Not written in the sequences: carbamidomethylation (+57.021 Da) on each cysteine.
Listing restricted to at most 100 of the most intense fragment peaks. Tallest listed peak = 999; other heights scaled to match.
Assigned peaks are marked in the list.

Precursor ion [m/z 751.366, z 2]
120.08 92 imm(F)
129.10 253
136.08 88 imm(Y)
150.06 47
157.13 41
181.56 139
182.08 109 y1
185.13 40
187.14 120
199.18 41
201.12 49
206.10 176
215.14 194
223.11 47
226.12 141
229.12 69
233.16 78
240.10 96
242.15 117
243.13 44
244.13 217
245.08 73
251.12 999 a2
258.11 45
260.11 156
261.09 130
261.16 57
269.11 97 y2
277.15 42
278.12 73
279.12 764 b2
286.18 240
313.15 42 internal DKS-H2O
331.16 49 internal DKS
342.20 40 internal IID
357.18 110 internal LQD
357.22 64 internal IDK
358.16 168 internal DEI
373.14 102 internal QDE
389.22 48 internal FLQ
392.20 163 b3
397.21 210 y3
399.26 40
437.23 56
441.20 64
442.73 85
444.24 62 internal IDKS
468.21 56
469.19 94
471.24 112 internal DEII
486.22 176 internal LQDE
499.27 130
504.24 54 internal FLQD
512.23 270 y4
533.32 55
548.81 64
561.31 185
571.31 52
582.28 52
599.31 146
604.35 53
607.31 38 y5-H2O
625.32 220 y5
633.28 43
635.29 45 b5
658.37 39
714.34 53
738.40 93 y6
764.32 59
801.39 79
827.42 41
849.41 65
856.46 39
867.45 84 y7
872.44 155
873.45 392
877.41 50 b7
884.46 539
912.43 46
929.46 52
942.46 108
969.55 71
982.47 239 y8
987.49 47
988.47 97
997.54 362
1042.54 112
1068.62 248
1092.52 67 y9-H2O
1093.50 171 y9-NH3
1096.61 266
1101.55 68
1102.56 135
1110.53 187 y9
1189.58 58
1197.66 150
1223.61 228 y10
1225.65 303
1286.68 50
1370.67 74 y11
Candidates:
  MFLQDEIIDKSY (99%)
PTMs: none | Molecular formula: C68H104N14O22S | Cleavages seen: 11 of 11 | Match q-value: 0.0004 | Source protein: Sorting nexin-3 (SNX3, O60493) | Position in protein: 143-154 | Taxon: Homo sapiens | Neutral mass: 1500.717 Da | Termini: one end was not made by the enzyme

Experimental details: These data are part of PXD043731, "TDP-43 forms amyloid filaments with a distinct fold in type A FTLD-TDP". Biological source: Homo sapiens. For digestion, chymotrypsin was used. The fragmentation method was HCD, and the measurements were made on Orbitrap Eclipse.